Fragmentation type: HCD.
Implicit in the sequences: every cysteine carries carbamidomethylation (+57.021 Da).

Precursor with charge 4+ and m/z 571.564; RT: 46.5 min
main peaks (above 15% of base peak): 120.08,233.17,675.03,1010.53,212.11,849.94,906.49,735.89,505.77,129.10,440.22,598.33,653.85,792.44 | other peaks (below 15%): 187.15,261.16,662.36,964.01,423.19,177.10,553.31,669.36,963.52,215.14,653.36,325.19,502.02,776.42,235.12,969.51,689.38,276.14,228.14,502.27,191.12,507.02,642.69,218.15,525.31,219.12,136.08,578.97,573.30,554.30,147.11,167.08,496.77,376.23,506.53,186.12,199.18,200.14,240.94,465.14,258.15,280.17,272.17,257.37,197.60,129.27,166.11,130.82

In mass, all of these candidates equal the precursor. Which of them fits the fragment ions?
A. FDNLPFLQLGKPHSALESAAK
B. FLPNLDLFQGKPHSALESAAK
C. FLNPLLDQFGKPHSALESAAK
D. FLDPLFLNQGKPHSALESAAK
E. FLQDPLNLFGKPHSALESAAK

Result: B, FLPNLDLFQGKPHSALESAAK.

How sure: very strong
Assigned peaks: y1+ at 147.11 | y2+ at 218.15 | y4+ at 376.23 | y7+ at 689.38 | y8+ at 776.42 | y10+ at 1010.53 | y10++ at 505.77 | y12++ at 598.33 | y13++ at 662.36 | y14++ at 735.89 | y15++ at 792.44 | y16++ at 849.94 | y17++ at 906.49 | y18++ at 963.52 | y18+++ at 642.69 | y19+++ at 675.03 | y19++++ at 506.53 | b2+ at 261.16 | y1-H2O+ at 129.10 | y2-H2O+ at 200.14 | y10-H2O++ at 496.77 | y13-H2O++ at 653.36 | y13-NH3++ at 653.85 | a2+ at 233.17 | internal-GK at 186.12 | internal-PN at 212.11 | internal-NL at 228.14 | internal-PH at 235.12 | internal-FQ at 276.14 | internal-LPN at 325.19 | internal-PNLD at 440.22 | internal-PNLDL at 553.31 | imm(F) at 120.08